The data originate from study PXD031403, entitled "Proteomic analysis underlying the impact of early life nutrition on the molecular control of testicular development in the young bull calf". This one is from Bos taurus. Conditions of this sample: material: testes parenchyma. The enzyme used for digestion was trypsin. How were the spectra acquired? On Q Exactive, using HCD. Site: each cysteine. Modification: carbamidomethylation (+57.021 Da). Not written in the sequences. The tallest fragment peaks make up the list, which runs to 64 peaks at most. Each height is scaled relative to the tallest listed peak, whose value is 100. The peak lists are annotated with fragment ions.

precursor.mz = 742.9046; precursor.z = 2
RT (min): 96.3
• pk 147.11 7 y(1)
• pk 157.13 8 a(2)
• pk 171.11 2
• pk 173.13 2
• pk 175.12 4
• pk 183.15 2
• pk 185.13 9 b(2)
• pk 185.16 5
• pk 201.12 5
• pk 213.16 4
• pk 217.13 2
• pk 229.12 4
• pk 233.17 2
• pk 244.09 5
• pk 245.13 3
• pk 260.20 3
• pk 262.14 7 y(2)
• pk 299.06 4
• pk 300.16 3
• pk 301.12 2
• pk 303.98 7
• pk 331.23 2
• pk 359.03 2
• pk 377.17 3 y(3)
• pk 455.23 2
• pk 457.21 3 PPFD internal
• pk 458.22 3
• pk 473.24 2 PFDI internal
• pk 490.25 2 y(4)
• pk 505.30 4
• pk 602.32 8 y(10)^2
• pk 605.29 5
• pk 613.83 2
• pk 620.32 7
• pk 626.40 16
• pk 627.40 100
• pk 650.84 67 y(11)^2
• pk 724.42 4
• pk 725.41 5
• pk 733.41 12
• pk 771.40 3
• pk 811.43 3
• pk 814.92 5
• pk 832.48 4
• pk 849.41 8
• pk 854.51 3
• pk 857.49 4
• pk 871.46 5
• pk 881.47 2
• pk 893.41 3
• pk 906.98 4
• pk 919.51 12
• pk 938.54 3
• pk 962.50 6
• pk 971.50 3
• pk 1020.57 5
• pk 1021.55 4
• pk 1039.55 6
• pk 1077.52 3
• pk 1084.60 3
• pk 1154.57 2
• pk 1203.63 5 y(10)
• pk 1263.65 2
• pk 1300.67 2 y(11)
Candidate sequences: {"AIPPFDIQIIDDK": 0.99}
Elemental formula: C69H109N15O21
Calculated mass: 1483.7922 Da
Precursor mass error: +1.6 ppm
Explained intensity: 28%
Cleavages seen: 6 of 12
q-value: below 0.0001
Protein: Acyl-coenzyme A synthetase ACSM1, mitochondrial (ACSM1, Q9BEA2)
Position in protein: 392-404
Precursor neutral mass: 1483.795 Da